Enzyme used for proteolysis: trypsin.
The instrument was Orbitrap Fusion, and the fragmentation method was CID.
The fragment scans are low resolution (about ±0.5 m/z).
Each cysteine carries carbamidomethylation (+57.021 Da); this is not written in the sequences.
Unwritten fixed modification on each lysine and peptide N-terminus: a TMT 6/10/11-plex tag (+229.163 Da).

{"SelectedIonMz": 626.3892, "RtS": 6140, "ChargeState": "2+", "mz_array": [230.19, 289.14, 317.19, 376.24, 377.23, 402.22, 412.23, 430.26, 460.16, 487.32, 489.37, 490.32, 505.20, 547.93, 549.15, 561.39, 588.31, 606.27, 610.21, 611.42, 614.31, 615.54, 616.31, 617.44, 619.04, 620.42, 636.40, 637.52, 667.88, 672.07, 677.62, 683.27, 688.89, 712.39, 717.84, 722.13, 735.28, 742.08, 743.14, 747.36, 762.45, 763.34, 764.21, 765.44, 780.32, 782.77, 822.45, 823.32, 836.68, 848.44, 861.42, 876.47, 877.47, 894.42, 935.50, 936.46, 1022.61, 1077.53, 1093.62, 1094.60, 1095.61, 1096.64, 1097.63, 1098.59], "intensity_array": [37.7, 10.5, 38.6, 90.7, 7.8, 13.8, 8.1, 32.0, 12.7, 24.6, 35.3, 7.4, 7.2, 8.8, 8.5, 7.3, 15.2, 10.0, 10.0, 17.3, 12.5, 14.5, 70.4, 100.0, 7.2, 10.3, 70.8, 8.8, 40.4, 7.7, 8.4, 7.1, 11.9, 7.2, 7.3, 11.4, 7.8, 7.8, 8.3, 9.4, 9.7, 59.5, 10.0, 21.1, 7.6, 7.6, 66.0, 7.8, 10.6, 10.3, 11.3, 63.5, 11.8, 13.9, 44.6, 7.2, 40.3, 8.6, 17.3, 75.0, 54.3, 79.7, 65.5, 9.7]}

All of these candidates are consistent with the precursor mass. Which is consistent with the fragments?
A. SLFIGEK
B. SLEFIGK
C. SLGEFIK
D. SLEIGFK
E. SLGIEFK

C - SLGEFIK. b and y ions matched in the spectrum: 9 for A, 7 for B, 13 for C, 8 for D and 9 for E.

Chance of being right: 99%
What each peak is:
617.44,p-H2O++
376.24,y1
636.40,y3
616.31,b4
822.45,y5
876.47,b6
763.34,b5
935.50,y6
317.19,b1
489.37,y2
430.26,b2
487.32,b3
765.44,y4
588.31,a4
402.22,a2
877.47,b6 iso1
289.14,a1
848.44,a6
764.21,b5 iso1
637.52,y3 iso1
412.23,b2-H2O
823.32,y5 iso1
377.23,y1 iso1
490.32,y2 iso1
936.46,y6 iso1